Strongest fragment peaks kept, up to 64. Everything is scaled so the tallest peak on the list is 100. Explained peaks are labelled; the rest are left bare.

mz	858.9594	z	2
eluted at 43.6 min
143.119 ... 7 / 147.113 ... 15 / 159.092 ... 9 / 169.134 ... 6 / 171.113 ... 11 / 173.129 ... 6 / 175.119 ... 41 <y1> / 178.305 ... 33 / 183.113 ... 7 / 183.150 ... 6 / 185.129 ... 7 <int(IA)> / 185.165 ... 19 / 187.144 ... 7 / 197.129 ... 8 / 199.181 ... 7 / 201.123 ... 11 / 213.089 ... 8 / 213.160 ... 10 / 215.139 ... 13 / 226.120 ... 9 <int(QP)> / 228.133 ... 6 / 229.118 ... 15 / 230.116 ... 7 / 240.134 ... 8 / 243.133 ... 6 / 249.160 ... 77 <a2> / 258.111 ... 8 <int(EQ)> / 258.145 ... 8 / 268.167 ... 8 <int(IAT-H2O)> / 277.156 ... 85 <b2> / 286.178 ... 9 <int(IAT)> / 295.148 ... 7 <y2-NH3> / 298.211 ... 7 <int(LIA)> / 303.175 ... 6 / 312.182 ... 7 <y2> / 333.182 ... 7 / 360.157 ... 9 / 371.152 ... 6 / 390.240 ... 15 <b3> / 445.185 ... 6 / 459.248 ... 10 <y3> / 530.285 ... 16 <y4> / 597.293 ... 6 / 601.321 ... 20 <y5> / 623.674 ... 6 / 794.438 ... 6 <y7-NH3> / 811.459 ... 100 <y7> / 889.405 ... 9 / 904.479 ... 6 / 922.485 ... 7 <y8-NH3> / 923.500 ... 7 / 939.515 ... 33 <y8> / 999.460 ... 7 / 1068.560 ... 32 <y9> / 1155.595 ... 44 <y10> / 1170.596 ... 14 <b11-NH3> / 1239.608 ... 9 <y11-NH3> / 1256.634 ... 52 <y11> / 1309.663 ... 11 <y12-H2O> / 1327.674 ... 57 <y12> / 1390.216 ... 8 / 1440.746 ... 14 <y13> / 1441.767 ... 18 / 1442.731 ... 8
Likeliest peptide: YLIATSEQPIAAFHR
Confidence: confident
Modified residues: none
Elemental formula: C79H121N21O22
Precursor mass error: +2.8 ppm
Explained intensity: 67%
Cleavages seen: 12 of 14

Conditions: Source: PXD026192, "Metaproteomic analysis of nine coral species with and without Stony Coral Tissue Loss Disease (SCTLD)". The sample: organism: Pseudodiploria clivosa; material: coral nubbin (tissue with skeleton). Protease: trypsin. Measurements were performed with Orbitrap Fusion Lumos as the instrument.